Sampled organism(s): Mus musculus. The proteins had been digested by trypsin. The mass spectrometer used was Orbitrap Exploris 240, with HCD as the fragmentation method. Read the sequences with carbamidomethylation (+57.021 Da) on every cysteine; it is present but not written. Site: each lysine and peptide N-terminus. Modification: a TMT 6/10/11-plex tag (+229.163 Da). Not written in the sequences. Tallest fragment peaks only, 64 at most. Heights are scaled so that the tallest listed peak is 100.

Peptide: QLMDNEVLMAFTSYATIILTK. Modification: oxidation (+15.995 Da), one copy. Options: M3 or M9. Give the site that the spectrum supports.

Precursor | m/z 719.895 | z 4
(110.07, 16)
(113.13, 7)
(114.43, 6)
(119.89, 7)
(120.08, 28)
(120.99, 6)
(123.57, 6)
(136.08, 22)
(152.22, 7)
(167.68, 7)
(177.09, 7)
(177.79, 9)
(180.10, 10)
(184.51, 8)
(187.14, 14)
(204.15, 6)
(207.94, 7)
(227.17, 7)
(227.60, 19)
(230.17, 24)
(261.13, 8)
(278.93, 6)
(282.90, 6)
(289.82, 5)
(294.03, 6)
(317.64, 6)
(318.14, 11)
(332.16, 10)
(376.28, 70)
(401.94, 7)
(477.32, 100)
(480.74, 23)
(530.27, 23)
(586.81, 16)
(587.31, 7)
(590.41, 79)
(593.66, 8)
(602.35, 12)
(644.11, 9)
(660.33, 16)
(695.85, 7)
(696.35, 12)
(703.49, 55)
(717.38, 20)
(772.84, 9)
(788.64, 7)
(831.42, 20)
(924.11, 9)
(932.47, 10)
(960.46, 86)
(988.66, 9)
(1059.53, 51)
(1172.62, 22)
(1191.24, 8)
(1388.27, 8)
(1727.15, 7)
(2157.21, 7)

Ion(s) b6 at 960.46, b7 at 1059.53 and b8 at 1172.62: match for M9, no match for M3. So it is M9: QLMDNEVLM[Oxidation]AFTSYATIILTK.

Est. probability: 99%
What each peak is: 120.08 = immonium F, 136.08 = immonium Y, 227.17 = internal II, 230.17 = intact tag, 261.13 = internal LM[Oxidation], 332.16 = internal LM[Oxidation]A, 376.28 = y1, 477.32 = y2, 590.41 = y3, 602.35 = b3, 703.49 = y4, 717.38 = b4, 831.42 = b5, 932.47 = a6, 960.46 = b6, 988.66 = y7, 1059.53 = b7, 1172.62 = b8